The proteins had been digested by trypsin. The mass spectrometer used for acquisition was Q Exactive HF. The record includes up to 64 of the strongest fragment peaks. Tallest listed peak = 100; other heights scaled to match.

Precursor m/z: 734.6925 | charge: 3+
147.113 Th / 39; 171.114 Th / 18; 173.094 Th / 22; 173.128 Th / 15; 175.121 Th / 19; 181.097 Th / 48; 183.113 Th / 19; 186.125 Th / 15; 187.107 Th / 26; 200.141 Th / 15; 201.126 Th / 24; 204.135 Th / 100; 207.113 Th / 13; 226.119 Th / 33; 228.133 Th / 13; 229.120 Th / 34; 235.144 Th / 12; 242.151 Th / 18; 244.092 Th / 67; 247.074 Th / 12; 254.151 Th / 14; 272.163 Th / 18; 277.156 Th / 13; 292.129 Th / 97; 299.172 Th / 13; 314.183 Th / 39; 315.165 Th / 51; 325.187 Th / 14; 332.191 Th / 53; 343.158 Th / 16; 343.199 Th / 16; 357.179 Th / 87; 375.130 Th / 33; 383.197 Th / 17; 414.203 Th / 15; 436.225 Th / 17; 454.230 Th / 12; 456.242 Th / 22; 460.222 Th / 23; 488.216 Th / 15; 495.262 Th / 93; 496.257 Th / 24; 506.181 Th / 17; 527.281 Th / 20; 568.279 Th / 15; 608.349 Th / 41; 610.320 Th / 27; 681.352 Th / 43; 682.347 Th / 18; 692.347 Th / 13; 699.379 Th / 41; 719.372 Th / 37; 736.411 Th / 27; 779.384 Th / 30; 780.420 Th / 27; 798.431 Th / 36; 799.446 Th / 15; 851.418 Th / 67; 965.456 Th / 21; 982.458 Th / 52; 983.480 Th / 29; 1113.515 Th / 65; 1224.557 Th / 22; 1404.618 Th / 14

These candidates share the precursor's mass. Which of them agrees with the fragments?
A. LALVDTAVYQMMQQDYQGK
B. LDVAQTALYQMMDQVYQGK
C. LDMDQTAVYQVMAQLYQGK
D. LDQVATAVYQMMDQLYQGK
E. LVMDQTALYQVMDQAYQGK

D - LDQVATAVYQMMDQLYQGK.

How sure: 99%
Peak annotations: 147.113 -> y1, 171.114 -> int. VA, 173.094 -> int. AT, 186.125 -> y2-H2O, 187.107 -> y2-NH3, 200.141 -> int. QV-CO, 201.126 -> a2, 204.135 -> y2, 228.133 -> int. QV, 229.120 -> b2, 242.151 -> int. QL, 244.092 -> int. DQ, 247.074 -> int. MD, 254.151 -> int. VAT-H2O, 272.163 -> int. VAT, 277.156 -> int. LY, 292.129 -> int. YQ, 299.172 -> int. QVA, 314.183 -> y3-H2O, 315.165 -> y3-NH3, 332.191 -> y3, 343.199 -> int. VATA, 357.179 -> b3, 414.203 -> int. DQVA, 456.242 -> b4, 488.216 -> int. MDQL, 495.262 -> y4, 527.281 -> b5, 608.349 -> y5, 610.320 -> b6-H2O, 681.352 -> b7-H2O, 682.347 -> b7-NH3, 699.379 -> b7, 719.372 -> y6-NH3, 736.411 -> y6, 780.420 -> b8-H2O, 798.431 -> b8, 851.418 -> y7, 965.456 -> y8-NH3, 982.458 -> y8, 1113.515 -> y9, 1224.557 -> y10-NH3, 1404.618 -> y11